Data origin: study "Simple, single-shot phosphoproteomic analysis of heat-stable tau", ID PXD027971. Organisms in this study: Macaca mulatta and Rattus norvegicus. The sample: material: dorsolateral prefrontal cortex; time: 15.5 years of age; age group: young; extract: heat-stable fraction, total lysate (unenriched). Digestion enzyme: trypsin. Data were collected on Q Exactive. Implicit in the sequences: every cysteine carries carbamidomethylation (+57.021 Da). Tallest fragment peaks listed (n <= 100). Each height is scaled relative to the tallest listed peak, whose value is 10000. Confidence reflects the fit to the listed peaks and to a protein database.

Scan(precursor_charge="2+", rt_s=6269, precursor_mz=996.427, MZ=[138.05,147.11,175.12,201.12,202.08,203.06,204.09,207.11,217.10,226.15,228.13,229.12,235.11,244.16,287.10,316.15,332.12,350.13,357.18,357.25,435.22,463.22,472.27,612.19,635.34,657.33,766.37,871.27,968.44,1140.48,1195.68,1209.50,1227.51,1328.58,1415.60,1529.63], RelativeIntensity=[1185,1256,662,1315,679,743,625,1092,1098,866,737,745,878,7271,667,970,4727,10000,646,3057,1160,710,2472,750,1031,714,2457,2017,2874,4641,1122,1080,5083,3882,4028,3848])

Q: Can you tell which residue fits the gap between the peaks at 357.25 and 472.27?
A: Gap 115.02: aspartate (D), residue mass 115.03.

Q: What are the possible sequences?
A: FSDLNSTSGDSDMYDLPK (firm, 99%)

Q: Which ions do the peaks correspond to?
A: 147.11 = y1 | 201.12 = int DL-28 | 202.08 = int NS | 203.06 = int SD | 207.11 = a2 | 217.10 = b2-18 | 226.15 = y2-18 | 228.13 = int LN | 229.12 = int DL | 235.11 = b2 | 244.16 = y2 | 316.15 = int SDL | 332.12 = b3-18 | 350.13 = b3 | 357.25 = y3 | 435.22 = a4 | 463.22 = b4 | 472.27 = y4 | 635.34 = y5 | 766.37 = y6 | 968.44 = y8 | 1140.48 = y10 | 1209.50 = y11-18 | 1227.51 = y11 | 1415.60 = y13 | 1529.63 = y14

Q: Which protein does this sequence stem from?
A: Emerin (EMD, F7GCL3, Macaca mulatta), residues 61 to 78.